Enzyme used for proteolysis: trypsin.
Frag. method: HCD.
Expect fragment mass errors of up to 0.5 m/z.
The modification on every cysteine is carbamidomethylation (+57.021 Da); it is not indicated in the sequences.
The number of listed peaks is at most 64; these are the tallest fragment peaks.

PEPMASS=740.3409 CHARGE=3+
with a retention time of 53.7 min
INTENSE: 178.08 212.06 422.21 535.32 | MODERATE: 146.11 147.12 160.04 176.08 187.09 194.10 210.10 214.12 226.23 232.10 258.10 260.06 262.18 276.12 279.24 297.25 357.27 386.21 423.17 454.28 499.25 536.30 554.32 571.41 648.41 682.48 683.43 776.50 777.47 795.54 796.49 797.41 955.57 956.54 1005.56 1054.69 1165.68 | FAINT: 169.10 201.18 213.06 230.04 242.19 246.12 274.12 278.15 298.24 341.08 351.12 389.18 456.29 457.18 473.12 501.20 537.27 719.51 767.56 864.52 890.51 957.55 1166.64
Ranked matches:
1. KPAPCQICVCDNGAILCDK	99%
Calculated mass: 2218.0003 Da
Precursor mass error: +0.3 ppm
Share of listed intensity explained: 51%
Bond coverage: 15 of 18
Measured neutral mass: 2218.001 Da
Cleavage: one end was not made by the enzyme
Marked peaks:
ion	m/z
y4	535.32
y3^2	212.06
y3	422.21
b7	795.54
y2	262.18
b6	682.48
y7	776.50
b8	955.57
b3	297.25
y4 iso1	536.30
y10	1165.68
y5	648.41
y9	1005.56
b7 iso1	796.49
b9	1054.69
y3 iso1	423.17
b6 iso1	683.43
b5	554.32
b3-H2O	279.24
b2	226.23
b8 iso1	956.54
y10 iso1	1166.64
y6	719.51
y8	890.51
a7	767.56